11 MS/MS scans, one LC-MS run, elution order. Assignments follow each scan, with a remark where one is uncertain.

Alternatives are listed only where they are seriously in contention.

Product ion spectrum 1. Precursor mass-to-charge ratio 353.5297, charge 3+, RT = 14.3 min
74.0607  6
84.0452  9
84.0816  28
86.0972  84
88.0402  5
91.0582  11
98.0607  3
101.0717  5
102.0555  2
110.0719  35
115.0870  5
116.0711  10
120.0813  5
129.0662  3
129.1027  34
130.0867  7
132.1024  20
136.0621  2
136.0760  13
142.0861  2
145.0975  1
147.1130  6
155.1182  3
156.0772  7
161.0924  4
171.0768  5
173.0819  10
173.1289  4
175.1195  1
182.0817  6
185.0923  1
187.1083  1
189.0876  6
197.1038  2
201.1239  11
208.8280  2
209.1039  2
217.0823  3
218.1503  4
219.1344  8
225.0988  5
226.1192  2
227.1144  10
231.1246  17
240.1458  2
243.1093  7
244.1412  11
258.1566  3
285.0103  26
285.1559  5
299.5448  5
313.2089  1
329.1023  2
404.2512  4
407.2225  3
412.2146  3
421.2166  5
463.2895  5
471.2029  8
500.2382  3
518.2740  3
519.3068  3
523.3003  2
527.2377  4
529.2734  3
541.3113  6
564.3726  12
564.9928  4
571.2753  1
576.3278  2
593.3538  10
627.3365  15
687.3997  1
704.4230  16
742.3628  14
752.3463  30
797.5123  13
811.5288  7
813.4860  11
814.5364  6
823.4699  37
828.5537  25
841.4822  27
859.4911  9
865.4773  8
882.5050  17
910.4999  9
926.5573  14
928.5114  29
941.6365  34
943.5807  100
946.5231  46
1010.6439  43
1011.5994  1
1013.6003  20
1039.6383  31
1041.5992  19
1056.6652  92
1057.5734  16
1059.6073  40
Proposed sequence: TRYPHSVAK
P(correct): 90%
Mods: none | Calculated monoisotopic mass: 1057.5669 Da | Protein match: Beta-glucuronidase (GUSB, P08236)
Ions assigned:
147.1130,y1+ +K
74.0607,y1++
218.1503,y2+ +A
404.2512,y4+ +SV
541.3113,y5+ +H
258.1566,b2+ +TR
421.2166,b3+ +Y
518.2740,b4+ +P
742.3628,b6+ +HS
129.1027,y1-H2O+
130.0867,y1-NH3+
201.1239,y2-NH3+
523.3003,y5-H2O+
240.1458,b2-H2O+
412.2146,b7-H2O++
84.0816,Imm-K-NH3
110.0719,Imm-H
136.0760,Imm-Y
Further peaks fit a co-eluting peptide: SRFKGKHSL, 3+, precursor 353.87. Ions: y1+ 132.1024, y2+ 219.1344, b2+ 244.1412, b4+ 519.3068, b5+ 576.3278, b6+ 704.4230, b7+ 841.4822, b8+ 928.5114

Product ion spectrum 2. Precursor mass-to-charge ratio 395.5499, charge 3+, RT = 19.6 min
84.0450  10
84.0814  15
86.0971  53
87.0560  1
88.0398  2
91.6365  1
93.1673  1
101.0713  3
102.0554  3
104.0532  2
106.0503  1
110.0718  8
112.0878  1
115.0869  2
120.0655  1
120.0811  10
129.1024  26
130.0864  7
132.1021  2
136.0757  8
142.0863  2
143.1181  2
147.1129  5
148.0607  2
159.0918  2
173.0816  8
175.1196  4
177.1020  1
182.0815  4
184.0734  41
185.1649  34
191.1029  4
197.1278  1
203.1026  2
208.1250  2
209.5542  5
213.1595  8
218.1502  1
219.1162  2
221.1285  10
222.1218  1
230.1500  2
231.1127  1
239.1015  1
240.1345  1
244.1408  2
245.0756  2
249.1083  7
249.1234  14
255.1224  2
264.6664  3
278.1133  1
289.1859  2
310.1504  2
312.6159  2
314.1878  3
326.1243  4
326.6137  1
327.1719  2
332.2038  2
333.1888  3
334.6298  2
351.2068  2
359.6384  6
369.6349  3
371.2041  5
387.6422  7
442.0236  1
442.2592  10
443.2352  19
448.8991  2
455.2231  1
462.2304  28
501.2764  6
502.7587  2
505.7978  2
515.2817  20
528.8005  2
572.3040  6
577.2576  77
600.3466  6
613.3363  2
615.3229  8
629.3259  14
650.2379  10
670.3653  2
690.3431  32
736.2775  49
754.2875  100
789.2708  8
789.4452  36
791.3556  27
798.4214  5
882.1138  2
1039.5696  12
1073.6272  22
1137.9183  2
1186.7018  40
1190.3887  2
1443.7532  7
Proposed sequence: SRAQLGGPEAAK
P(correct): 90%
Mods: none | Calculated monoisotopic mass: 1183.6309 Da | Protein match: Heat shock protein beta-1 (HSPB1, P04792)
Ions assigned:
147.1129,y1+ +K
218.1502,y2+ +A
289.1859,y3+ +A
515.2817,y5+ +PE
572.3040,y6+ +G
629.3259,y7+ +G
244.1408,b2+ +SR
443.2352,b4+ +AQ
222.1218,b4++
613.3363,b6+ +LG
670.3653,b7+ +G
129.1024,y1-H2O+
130.0864,y1-NH3+
327.1719,b7-NH3++
84.0450,Imm-E-H2O
84.0814,Imm-K-NH3
86.0971,Imm-L/I
101.0713,Imm-Q
102.0554,Imm-E
112.0878,Imm-R-NH3

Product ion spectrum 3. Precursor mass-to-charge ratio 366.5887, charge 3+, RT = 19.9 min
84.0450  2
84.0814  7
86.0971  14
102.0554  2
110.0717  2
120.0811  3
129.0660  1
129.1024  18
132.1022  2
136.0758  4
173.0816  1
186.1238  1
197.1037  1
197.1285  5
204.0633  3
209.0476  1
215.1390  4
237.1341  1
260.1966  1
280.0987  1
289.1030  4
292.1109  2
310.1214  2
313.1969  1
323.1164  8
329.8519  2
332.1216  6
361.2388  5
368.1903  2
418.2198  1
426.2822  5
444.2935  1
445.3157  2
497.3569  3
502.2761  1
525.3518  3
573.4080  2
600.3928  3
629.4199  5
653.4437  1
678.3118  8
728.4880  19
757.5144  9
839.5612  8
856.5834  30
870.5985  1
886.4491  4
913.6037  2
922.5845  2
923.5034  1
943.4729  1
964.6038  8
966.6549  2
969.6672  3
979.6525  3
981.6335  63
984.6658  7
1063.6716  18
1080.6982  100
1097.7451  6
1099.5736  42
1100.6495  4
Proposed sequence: GRVLVKGKKL
P(correct): 90%
Mods: none | Calculated monoisotopic mass: 1096.7444 Da | Protein match: 1-phosphatidylinositol 4,5-bisphosphate phosphodiesterase delta-3 (PLCD3, Q8N3E9)
Ions assigned:
132.1022,y1+ +L
260.1966,y2+ +K
445.3157,y4+ +GK
573.4080,y5+ +K
313.1969,b3+ +GRV
426.2822,b4+ +L
525.3518,b5+ +V
653.4437,b6+ +K
966.6549,b9+ +GKK
197.1037,b2-NH3+
497.3569,a5+
1097.7451,prec+
84.0814,Imm-K-NH3
86.0971,Imm-L/I

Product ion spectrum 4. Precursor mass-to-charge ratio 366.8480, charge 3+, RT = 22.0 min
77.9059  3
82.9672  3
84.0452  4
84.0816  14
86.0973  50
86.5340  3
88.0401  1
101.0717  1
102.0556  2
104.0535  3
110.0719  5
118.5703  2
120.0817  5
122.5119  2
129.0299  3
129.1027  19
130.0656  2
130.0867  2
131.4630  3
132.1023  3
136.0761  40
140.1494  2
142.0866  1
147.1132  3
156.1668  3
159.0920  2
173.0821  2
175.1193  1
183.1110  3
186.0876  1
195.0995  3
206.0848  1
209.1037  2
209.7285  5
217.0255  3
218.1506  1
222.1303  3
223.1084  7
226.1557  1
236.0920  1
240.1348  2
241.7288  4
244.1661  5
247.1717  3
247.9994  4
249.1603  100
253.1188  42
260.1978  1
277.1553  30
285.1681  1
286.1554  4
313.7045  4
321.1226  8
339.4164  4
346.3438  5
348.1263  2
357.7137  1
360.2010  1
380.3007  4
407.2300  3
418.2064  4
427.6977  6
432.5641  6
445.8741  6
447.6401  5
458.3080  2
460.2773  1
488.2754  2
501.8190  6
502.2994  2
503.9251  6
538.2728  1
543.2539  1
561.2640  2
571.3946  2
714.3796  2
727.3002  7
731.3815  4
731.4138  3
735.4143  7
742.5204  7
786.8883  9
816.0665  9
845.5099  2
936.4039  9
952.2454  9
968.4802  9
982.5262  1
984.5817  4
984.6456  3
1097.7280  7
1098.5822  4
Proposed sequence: SRESTMYPK
P(correct): 90%
Mods: none | Calculated monoisotopic mass: 1097.5175 Da | Protein match: Protein RCC2 (RCC2, Q9P258)
Ions assigned:
147.1132,y1+ +K
244.1661,y2+ +P
407.2300,y3+ +Y
538.2728,y4+ +M
561.2640,b5+
129.1027,y1-H2O+
130.0867,y1-NH3+
226.1557,y2-H2O+
543.2539,b5-H2O+
84.0452,Imm-E-H2O
84.0816,Imm-K-NH3
102.0556,Imm-E
104.0535,Imm-M
136.0761,Imm-Y

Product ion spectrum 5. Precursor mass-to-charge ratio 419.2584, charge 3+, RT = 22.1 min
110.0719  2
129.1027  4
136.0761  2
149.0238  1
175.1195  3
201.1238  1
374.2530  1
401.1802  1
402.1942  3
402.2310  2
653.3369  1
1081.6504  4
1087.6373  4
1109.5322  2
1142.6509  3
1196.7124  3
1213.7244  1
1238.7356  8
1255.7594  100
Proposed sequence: RRVEELVAKR
P(correct): 60%
Other candidates: something unlisted (40%)
Ions assigned:
175.1195,y1+ +R
374.2530,y3+ +AK
1081.6504,b9+
653.3369,b5-NH3+
1255.7594,prec+

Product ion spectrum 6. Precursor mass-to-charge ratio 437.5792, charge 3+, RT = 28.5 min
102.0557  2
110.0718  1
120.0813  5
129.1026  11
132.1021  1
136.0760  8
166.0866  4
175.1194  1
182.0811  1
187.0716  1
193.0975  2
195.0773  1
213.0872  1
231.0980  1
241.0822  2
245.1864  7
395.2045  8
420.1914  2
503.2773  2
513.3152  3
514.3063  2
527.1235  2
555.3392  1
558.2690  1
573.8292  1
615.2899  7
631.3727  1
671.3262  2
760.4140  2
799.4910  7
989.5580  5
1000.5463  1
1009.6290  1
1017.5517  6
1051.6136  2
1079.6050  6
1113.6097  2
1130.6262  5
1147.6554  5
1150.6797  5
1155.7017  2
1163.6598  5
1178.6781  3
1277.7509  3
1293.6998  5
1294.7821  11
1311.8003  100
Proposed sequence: SRMKKEASVKF
P(correct): 90%
Mods: none | Calculated monoisotopic mass: 1309.7176 Da | Protein match: Chromodomain-helicase-DNA-binding protein 4 (CHD4, Q14839)
Ions assigned:
166.0866,y1+ +F
503.2773,b4+
631.3727,b5+ +K
760.4140,b6+ +E
1017.5517,b9+ +ASV
989.5580,a9+
102.0557,Imm-E
120.0813,Imm-F

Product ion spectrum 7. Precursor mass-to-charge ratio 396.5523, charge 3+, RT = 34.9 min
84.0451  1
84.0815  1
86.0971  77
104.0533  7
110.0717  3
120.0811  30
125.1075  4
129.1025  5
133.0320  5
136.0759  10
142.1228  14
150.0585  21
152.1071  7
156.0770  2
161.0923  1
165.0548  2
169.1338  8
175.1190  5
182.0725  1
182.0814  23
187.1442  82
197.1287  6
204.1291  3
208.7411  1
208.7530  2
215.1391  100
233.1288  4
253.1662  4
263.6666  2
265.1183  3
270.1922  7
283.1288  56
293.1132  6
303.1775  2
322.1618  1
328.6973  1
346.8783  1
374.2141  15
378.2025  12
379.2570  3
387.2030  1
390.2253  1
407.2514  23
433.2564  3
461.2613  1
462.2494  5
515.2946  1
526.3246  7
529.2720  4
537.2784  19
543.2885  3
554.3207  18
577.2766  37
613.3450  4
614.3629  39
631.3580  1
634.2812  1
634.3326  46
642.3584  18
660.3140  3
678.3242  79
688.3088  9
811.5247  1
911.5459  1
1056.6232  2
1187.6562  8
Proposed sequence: LRHFPYAQR
P(correct): 99%
Mods: none | Calculated monoisotopic mass: 1186.6360 Da | Protein match: Nucleotide exchange factor SIL1 (SIL1, Q9H173)
Ions assigned:
175.1190,y1+ +R
303.1775,y2+ +Q
374.2141,y3+ +A
537.2784,y4+ +Y
634.3326,y5+ +P
270.1922,b2+ +LR
407.2514,b3+ +H
204.1291,b3++
554.3207,b4+ +F
529.2720,y8-NH3++
253.1662,b2-NH3+
390.2253,b3-NH3+
379.2570,a3+
526.3246,a4+
84.0451,Imm-Q-NH3
86.0971,Imm-L/I
110.0717,Imm-H
120.0811,Imm-F
136.0759,Imm-Y

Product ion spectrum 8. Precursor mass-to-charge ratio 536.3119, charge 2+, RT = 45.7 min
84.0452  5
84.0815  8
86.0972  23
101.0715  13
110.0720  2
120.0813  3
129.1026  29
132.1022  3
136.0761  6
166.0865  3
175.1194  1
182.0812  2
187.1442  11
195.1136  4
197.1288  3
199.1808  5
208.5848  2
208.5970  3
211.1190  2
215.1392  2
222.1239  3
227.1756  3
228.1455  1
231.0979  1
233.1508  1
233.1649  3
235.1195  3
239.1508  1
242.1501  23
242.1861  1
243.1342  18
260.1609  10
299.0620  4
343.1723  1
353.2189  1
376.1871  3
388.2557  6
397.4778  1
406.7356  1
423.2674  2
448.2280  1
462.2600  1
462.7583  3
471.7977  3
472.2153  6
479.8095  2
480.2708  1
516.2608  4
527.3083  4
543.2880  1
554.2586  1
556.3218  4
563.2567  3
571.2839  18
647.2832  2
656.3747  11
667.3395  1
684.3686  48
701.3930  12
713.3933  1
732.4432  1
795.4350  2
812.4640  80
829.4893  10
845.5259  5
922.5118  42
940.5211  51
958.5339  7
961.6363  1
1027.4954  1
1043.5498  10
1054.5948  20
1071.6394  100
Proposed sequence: ARDEVIKQL
P(correct): 99%
Mods: none | Calculated monoisotopic mass: 1070.6084 Da | Protein match: Myosin-10 (MYH10, P35580)
Ions assigned:
132.1022,y1+ +L
260.1609,y2+ +Q
388.2557,y3+ +K
228.1455,b2+ +AR
343.1723,b3+ +D
472.2153,b4+ +E
571.2839,b5+ +V
684.3686,b6+ +I
812.4640,b7+ +K
406.7356,b7++
940.5211,b8+ +Q
242.1501,y2-H2O+
243.1342,y2-NH3+
211.1190,b2-NH3+
554.2586,b5-NH3+
667.3395,b6-NH3+
795.4350,b7-NH3+
922.5118,b8-H2O+
543.2880,a5+
656.3747,a6+
527.3083,prec-H2O++
242.1861,internal IK
84.0452,Imm-E-H2O
84.0815,Imm-K-NH3
86.0972,Imm-L/I
101.0715,Imm-Q

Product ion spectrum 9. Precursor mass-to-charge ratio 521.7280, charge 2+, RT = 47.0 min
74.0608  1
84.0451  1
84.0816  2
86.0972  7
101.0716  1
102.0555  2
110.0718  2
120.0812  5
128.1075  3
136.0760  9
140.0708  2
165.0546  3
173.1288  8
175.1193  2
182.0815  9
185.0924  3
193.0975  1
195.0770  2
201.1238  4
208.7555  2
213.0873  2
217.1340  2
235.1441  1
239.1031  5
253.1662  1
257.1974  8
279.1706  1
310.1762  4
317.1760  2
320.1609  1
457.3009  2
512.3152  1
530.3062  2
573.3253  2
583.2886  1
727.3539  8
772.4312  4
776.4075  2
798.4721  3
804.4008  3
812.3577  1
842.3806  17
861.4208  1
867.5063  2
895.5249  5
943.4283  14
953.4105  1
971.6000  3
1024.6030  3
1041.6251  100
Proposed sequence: ETGGDSWKY
P(correct): 90%
Mods: none | Calculated monoisotopic mass: 1041.4403 Da | Protein match: Importin-11 (IPO11, Q9UI26)
Ions assigned:
182.0815,y1+ +Y
310.1762,y2+ +K
583.2886,y4+ +SW
812.3577,y7+ +GGD
213.0873,b2-H2O+
102.0555,a1+
74.0608,Imm-T
84.0451,Imm-E-H2O
84.0816,Imm-K-NH3
136.0760,Imm-Y
Further peaks fit a co-eluting peptide: VTDNRAFGY, 2+, precursor 521.75. Ions: b2+ 201.1238, y2+ 239.1031, y6+ 727.3539, b7+ 804.4008, y7+ 842.3806, b8+ 861.4208, y8+ 943.4283

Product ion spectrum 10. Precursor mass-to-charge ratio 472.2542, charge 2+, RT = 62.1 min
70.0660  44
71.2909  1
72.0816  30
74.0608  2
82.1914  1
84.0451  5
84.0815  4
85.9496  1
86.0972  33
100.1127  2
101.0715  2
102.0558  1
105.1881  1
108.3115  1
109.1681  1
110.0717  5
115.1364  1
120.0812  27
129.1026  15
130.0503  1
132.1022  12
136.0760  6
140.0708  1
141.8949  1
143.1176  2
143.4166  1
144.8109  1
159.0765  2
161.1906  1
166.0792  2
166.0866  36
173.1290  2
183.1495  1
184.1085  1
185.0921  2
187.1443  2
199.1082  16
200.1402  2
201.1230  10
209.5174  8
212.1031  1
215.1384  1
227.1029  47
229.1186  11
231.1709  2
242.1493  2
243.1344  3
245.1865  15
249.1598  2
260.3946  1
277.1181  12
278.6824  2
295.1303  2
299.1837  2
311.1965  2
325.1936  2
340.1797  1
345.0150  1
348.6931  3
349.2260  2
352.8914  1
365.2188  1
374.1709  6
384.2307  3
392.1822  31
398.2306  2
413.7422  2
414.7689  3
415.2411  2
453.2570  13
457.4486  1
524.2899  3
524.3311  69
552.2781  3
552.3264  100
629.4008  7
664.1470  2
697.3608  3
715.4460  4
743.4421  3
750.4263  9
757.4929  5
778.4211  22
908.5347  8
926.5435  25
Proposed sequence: ARAPGVPEF
P(correct): 99%
Mods: none | Calculated monoisotopic mass: 942.4923 Da | Protein match: MLX-interacting protein (MLXIP, Q9HAP2)
Ions assigned:
166.0866,y1+ +F
295.1303,y2+ +E
392.1822,y3+ +P
299.1837,b3+ +ARA
453.2570,b5+ +PG
552.3264,b6+ +V
325.1936,b7++ +P
778.4211,b8+ +E
277.1181,y2-H2O+
374.1709,y3-H2O+
524.3311,a6+
750.4263,a8+
199.1082,internal PE-CO
227.1029,internal PE
70.0660,Imm-P
72.0816,Imm-V
84.0451,Imm-E-H2O
102.0558,Imm-E
120.0812,Imm-F

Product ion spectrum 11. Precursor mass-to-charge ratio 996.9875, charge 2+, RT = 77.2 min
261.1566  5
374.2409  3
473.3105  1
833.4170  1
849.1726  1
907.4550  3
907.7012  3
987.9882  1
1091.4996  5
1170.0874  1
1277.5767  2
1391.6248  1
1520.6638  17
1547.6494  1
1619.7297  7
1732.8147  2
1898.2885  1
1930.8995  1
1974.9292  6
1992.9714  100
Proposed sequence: YIIRGDDEEWNEVLNK
P(correct): 90%
Mods: none | Calculated monoisotopic mass: 1991.9589 Da | Protein match: RNA cytidine acetyltransferase (NAT10, Q9H0A0)
Ions assigned:
261.1566,y2+ +NK
374.2409,y3+ +L
473.3105,y4+ +V
833.4170,b7+
1091.4996,b9+ +EE
1277.5767,b10+ +W
1391.6248,b11+ +N
1520.6638,b12+ +E
1619.7297,b13+ +V
1732.8147,b14+ +L
987.9882,prec-H2O++
1992.9714,prec+

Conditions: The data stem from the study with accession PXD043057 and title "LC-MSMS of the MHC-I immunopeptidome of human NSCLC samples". Taxon: Homo sapiens. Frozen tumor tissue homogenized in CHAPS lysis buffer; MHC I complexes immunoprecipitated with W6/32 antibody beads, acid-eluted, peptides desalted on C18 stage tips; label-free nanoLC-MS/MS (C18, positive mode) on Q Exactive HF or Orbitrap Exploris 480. Recorded for this sample: material: lung tumor tissue; clinical group: non-small cell lung carcinoma; extract: MHC class I immunoprecipitation (W6/32), eluted peptides. No enzymatic digestion preceded the measurement of these peptides.